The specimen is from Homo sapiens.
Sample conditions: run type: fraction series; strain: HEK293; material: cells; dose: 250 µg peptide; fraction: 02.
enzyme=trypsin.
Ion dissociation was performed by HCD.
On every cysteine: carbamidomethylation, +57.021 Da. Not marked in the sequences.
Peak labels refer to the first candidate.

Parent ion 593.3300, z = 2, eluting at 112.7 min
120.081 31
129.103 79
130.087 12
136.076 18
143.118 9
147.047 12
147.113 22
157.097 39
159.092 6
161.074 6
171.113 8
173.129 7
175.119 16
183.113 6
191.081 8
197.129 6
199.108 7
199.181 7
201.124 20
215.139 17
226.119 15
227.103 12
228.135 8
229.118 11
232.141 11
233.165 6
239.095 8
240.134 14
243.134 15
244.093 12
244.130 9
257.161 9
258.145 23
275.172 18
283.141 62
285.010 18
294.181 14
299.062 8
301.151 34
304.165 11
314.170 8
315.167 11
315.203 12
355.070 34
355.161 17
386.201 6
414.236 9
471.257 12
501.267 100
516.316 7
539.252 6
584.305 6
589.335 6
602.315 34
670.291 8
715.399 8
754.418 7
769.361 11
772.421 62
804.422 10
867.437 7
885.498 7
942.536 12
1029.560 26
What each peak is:
mz,ion
147.113,y1 +K
275.172,y2 +Q
501.267,y4 +PE
602.315,y5 +T
715.399,y6 +L
772.421,y7 +G
885.498,y8 +L
942.536,y9 +G
1029.560,y10 +S
157.097,b1 +(carb)-I
244.130,b2 +S
301.151,b3 +G
414.236,b4 +L
471.257,b5 +G
130.087,y1-NH3
257.161,y2-H2O
258.145,y2-NH3
386.201,y3-H2O
584.305,y5-H2O
226.119,b2-H2O
283.141,b3-H2O
129.103,a1
143.118,int(GL-CO)
171.113,int(GL)
197.129,int(LT-H2O)
199.108,int(TP)
215.139,int(LT)
227.103,int(PE)
228.135,int(GLG)
315.167,int(SGLG)
355.161,int(PEQ)
Putative peptide: (carb)-ISGLGLTPEQK (highly likely, 90%)
Molecular formula: C51H88N14O18
Calculated mass: 1184.6401 Da
Error: +4.5 ppm
Explained intensity: 65%
Bonds covered: 9 of 10
Protein match: Apoptosis-inducing factor 1, mitochondrial (AIFM1, O95831)
Position in protein: 99-109
Residues whose order the peaks leave open: P8-E9